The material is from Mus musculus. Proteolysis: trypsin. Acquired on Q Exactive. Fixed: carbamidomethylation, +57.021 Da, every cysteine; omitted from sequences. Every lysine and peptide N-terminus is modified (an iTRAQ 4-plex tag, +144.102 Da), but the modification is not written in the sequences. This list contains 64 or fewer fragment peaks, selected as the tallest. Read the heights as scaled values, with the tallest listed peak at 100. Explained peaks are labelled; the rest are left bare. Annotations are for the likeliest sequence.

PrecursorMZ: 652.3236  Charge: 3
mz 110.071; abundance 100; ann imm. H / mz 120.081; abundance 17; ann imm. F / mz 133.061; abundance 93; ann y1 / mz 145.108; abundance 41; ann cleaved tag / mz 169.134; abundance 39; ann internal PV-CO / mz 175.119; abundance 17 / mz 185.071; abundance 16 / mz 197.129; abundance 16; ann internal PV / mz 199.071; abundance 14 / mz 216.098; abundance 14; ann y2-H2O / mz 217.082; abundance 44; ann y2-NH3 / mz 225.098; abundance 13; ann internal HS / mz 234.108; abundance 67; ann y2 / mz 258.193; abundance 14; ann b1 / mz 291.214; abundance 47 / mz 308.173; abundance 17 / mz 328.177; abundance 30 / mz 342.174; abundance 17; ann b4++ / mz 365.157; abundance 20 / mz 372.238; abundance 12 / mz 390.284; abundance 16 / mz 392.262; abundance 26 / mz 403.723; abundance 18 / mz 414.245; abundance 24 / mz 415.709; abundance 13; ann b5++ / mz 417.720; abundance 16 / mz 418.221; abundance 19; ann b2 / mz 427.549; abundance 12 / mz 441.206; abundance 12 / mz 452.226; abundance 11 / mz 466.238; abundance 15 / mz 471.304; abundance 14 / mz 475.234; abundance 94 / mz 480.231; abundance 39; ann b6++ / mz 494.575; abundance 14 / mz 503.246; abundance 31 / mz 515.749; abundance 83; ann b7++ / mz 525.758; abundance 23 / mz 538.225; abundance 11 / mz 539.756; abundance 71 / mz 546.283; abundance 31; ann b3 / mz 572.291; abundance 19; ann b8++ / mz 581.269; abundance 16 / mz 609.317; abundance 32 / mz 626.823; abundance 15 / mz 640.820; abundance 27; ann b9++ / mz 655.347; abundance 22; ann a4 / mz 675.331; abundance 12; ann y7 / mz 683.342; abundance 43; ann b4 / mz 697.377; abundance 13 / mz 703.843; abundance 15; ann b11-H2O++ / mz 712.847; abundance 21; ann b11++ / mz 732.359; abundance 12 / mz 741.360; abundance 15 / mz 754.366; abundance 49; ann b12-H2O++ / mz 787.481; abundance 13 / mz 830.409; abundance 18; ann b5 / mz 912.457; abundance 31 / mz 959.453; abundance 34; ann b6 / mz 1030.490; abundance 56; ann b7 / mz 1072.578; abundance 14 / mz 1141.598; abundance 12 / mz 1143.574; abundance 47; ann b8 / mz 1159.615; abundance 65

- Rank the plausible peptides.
  LCQHFEALHSGTPVTN (confident, 99%)

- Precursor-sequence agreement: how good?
  A theoretical m/z of 652.3236 puts the error at 0.0 ppm.

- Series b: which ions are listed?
  b1, b2, b3, b4, b5, b6, b7, b8, b9 and b11.

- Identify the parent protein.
  Sperm acrosome-associated protein 9 (Spaca9, Q7TPM5), residues 79 to 94.